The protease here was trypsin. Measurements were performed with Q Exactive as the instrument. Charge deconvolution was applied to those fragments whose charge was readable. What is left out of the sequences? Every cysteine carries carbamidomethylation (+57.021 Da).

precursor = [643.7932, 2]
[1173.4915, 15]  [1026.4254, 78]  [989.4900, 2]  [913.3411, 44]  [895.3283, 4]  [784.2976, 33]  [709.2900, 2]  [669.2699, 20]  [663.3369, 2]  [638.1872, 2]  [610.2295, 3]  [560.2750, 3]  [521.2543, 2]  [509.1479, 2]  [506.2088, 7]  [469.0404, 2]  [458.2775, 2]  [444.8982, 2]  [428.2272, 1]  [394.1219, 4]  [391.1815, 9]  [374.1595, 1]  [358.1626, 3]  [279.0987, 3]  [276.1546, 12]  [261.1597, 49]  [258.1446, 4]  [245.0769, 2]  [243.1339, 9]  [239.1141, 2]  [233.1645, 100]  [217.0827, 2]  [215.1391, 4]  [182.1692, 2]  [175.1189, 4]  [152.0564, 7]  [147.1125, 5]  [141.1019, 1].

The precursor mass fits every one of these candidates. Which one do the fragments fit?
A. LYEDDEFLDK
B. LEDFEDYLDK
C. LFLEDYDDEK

C, i.e. LFLEDYDDEK. Matching the b and y ions to the spectrum gives 2 for A, 4 for B and 10 for C.

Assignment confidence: almost certain, 99%
Assignments: 147.1125 y1, 215.1391 internal-LE-CO, 217.0827 internal-ED-CO, 233.1645 a2, 243.1339 internal-LE, 245.0769 internal-ED, 258.1446 y2-H2O, 261.1597 b2, 276.1546 y2, 279.0987 internal-DY, 358.1626 internal-LED, 391.1815 y3, 394.1219 internal-DYD, 506.2088 y4, 509.1479 internal-DYDD, 669.2699 y5, 784.2976 y6, 895.3283 y7-H2O, 913.3411 y7, 1026.4254 y8, 1173.4915 y9